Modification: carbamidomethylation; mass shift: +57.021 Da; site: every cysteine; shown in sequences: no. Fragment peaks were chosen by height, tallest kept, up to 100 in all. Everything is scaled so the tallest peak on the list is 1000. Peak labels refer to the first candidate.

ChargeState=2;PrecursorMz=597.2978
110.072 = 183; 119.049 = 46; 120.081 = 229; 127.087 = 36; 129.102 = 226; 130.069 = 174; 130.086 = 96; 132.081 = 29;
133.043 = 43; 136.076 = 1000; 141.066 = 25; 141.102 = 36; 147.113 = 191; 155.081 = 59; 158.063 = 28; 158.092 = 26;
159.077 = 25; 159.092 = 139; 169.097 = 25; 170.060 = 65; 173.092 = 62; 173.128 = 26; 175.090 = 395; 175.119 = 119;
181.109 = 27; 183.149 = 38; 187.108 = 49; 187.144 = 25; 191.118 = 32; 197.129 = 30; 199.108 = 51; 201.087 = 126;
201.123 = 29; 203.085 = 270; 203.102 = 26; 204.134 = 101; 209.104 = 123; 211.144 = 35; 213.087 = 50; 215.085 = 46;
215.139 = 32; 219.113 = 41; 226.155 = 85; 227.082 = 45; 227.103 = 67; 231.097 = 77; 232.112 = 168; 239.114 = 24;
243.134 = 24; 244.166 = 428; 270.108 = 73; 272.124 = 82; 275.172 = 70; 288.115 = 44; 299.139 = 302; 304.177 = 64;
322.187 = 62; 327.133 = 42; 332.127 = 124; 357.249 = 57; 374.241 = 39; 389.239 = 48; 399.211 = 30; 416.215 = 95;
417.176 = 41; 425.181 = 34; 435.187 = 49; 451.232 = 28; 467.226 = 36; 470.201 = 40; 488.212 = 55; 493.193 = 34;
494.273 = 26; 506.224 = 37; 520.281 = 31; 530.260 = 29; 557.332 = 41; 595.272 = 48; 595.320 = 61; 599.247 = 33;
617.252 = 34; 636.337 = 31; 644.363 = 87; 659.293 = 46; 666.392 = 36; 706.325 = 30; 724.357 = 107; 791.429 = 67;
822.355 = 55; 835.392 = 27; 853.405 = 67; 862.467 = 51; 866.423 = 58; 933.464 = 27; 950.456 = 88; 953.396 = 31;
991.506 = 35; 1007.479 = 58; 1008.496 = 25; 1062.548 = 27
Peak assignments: 147.113 is y1 +K, 244.166 is y2 +P, 357.249 is y3 +I, 644.363 is y6 +GTE, 791.429 is y7 +F, 862.467 is y8 +A, 991.506 is y9 +E, 1062.548 is y10 +A, 203.085 is b2 +MA, 332.127 is b3 +E, 129.102 is y1-H2O, 130.086 is y1-NH3, 226.155 is y2-H2O, 175.090 is a2, 272.124 is int AEA, 435.187 is int FGTE, 120.081 is imm(F)
Proposed sequence: MAEAFGTEIPK
Reliability: firm, 99%
Calculated mass: 1192.5798 Da
Precursor error: +1.0 ppm
Share of listed intensity explained: 31%
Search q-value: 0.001
Residues the ladder does not order: G6-E8

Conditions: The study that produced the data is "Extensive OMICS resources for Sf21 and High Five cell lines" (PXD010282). Species listed for the study: Spodoptera frugiperda and Trichoplusia ni. Proteins were subjected to digestion with trypsin. Fragments with a clear isotope pattern were recalculated as singly charged ions.